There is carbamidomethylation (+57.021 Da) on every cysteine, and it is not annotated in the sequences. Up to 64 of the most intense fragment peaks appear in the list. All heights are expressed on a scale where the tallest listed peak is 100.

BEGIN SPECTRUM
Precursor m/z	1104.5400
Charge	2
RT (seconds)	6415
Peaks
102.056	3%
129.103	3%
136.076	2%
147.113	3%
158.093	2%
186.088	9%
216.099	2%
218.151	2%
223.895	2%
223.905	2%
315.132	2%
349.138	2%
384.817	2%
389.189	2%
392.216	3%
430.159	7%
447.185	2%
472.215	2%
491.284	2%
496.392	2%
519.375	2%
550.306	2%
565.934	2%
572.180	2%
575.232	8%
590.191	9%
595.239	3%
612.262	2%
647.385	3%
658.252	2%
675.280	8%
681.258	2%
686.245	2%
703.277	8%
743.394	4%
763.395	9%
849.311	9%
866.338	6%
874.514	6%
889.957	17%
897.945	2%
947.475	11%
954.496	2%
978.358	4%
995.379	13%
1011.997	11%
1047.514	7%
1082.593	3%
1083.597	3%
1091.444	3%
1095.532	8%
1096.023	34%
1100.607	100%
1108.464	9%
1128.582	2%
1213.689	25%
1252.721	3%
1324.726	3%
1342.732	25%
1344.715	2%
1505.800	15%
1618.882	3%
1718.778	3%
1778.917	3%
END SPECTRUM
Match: NAEDCLYELPENIRVSSAK 99%
Modifications: only the fixed ones
Formula: C93H150N26O34S
Calculated monoisotopic mass: 2207.0528 Da
Precursor mass error: +5.7 ppm
Explained intensity: 85%
Backbone bonds with an ion: 15 of 18
Source protein: Splicing factor C9orf78 (C9orf78, Q9NZ63)
Organism: Homo sapiens
Interpreted peaks: 102.056 is imm(E) | 129.103 is y1-H2O | 136.076 is imm(Y) | 147.113 is y1 | 158.093 is a2 | 186.088 is b2 | 218.151 is y2 | 315.132 is b3 | 392.216 is y4 | 430.159 is b4 | 491.284 is y5 | 572.180 is b5-H2O | 590.191 is b5 | 647.385 is y6 | 675.280 is a6 | 686.245 is b6-NH3 | 703.277 is b6 | 849.311 is b7-NH3 | 866.338 is b7 | 874.514 is y8 | 889.957 is y15++ | 947.475 is y16++ | 978.358 is b8-NH3 | 995.379 is b8 | 1011.997 is y17++ | 1047.514 is y18++ | 1082.593 is y10-H2O | 1083.597 is y10-H2O iso1 | 1091.444 is b9-NH3 | 1095.532 is p-H2O++ | 1096.023 is p-NH3++ | 1100.607 is y10 | 1108.464 is b9 | 1213.689 is y11 | 1324.726 is y12-H2O | 1342.732 is y12 | 1505.800 is y13 | 1618.882 is y14 | 1778.917 is y15

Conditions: Sample organism: Homo sapiens. Experimental condition: strain: K562; material: cytoplasmic fraction; extract: total protein; method: nanoLC-MS/MS Q Exactive Plus, data-dependent. The digesting enzyme was trypsin. Fragmentation was done with HCD.